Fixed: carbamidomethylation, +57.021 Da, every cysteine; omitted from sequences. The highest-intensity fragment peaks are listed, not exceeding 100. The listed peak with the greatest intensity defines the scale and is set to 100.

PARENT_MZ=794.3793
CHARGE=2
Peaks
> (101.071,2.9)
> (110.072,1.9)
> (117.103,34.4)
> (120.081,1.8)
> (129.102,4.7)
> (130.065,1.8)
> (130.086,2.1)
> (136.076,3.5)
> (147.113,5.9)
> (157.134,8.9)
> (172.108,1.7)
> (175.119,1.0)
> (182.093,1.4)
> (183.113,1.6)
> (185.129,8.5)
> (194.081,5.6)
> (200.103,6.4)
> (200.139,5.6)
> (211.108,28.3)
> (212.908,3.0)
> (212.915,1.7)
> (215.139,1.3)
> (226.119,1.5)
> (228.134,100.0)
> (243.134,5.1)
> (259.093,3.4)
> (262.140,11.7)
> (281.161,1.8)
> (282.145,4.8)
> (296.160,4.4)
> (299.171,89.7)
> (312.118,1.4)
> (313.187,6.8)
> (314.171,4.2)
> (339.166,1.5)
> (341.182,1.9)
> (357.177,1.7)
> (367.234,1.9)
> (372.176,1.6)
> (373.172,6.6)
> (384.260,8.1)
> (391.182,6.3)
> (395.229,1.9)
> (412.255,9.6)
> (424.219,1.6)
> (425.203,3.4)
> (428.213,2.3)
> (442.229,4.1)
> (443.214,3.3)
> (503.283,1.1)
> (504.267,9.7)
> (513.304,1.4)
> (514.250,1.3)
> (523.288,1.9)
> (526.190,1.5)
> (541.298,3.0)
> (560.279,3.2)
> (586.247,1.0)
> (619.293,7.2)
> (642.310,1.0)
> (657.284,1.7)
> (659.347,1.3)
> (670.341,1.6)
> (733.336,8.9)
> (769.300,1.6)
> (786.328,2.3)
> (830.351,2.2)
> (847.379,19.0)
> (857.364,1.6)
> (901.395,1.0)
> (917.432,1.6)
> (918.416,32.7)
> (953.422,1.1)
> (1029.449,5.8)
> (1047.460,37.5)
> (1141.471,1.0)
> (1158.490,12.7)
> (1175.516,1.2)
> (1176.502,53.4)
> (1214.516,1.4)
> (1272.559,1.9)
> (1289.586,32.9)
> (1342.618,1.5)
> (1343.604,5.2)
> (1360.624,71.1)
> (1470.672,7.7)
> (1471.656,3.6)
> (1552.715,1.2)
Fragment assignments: y(1) 147.113, y(2) 262.140, y(3) 391.182, y(4) 504.267, y(5) 619.293, y(6) 733.336, y(7) 847.379, y(8) 918.416, y(9) 1047.460, y(10) 1176.502, y(11) 1289.586, y(12) 1360.624, b(2) 228.134, b(3) 299.171, b(4) 412.255, b(5) 541.298, b(6) 670.341, y(1)-H2O 129.102, y(1)-NH3 130.086, y(3)-H2O 373.172, y(7)-NH3 830.351, y(8)-NH3 901.395, y(9)-H2O 1029.449, y(10)-H2O 1158.490, y(11)-NH3 1272.559, y(12)-H2O 1342.618, y(12)-NH3 1343.604, y(13)-H2O 1470.672, y(13)-NH3 1471.656, b(2)-NH3 211.108, b(3)-H2O 281.161, b(3)-NH3 282.145, b(4)-NH3 395.229, b(5)-H2O 523.288, a(2) 200.139, a(4) 384.260, a(5) 513.304, internal AL-CO 157.134, internal QA-CO 172.108, internal AL 185.129, internal QA 200.103, internal LE-CO 215.139, internal LE 243.134, internal EE 259.093, internal ALE-H2O 296.160, internal QAL 313.187, internal ALE 314.171, internal LEE 372.176, internal QALE 442.229, internal ALEE 443.214, Q immonium 101.071
Matches: {"VQALEEANNDLEN[Deamidated]K": 0.99}
Modified residues: deamidation on N13 | Formula: C65H106N18O28 | Calculated monoisotopic mass: 1586.7424 Da | Error: +1.0 ppm | Matched intensity: 87% | Backbone bonds with an ion: 12 of 13 | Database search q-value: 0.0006 | Protein match: Keratin, type I cytoskeletal 9 (KRT9, P35527) | Observed mass: 1586.744 Da | Order taken from the database: V1-Q2

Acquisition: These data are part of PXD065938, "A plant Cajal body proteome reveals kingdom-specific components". Organism(s): Nicotiana benthamiana. Experimental condition: material: leaf; extract: streptavidin-enriched biotinylated proteins; treatment: biotin labelling; method: Q Exactive HF, top7; pooled peak list. Proteins were cut into peptides with trypsin. Fragments with a clear isotope pattern were recalculated as singly charged ions.